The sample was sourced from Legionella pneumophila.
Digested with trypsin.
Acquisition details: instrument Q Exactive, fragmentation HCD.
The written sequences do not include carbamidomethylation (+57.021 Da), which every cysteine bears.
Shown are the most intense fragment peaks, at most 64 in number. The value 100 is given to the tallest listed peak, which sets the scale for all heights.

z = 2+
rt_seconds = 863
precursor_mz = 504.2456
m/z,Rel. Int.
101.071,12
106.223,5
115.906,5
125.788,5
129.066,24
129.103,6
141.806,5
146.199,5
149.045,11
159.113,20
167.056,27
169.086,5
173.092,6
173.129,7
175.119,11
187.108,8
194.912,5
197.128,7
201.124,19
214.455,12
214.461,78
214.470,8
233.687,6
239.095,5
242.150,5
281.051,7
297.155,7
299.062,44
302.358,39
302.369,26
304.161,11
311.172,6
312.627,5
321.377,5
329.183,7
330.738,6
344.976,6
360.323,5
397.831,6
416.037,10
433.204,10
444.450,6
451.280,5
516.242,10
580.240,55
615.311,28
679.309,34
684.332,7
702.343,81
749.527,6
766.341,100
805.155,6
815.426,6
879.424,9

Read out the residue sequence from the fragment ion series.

The precursor m/z of 504.2456 at charge 2+ translates to a neutral mass of 1006.477 Da.

y fragments, read from the C-terminus, starting with one water and one proton (19.018):
y1 175.119: +156.101 = R
y2 304.161: +129.042 = E
y3 433.204: +129.043 = E
y4 580.240: +147.036 = M(+15.99)
y5 679.309: +99.069 = V
y6 766.341: +87.032 = S
y7 879.424: +113.083 = L/I
Remaining mass between the last y ion and MH+: 128.06 = a gap, perhaps Q, or A + G

b ions in order from the N-terminus, measured from a proton (1.007):
b ion 129.066: +128.059 = a gap, perhaps Q, or A + G
b ion 242.150: +113.084 = L/I
b ion 329.183: +87.033 = S

That gives <gap 128.059>LSVM[Oxidation]EER; these steps do not settle the rest. Each L may be isoleucine.

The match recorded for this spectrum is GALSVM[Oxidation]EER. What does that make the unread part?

128.059 Da is GA, whose residues add up to 128.059.
The peptide's calculated mass is 1006.475 Da.

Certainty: 0.99
What each peak is: a2 at 101.071 | b2 at 129.066 | y1 at 175.119 | b3 at 242.150 | y2 at 304.161 | b4-H2O at 311.172 | b4 at 329.183 | y3 at 433.204 | y4-CH4SO at 516.242 | y4 at 580.240 | y5-CH4SO at 615.311 | y5 at 679.309 | y6-CH4SO at 702.343 | y6 at 766.341 | y7-CH4SO at 815.426 | y7 at 879.424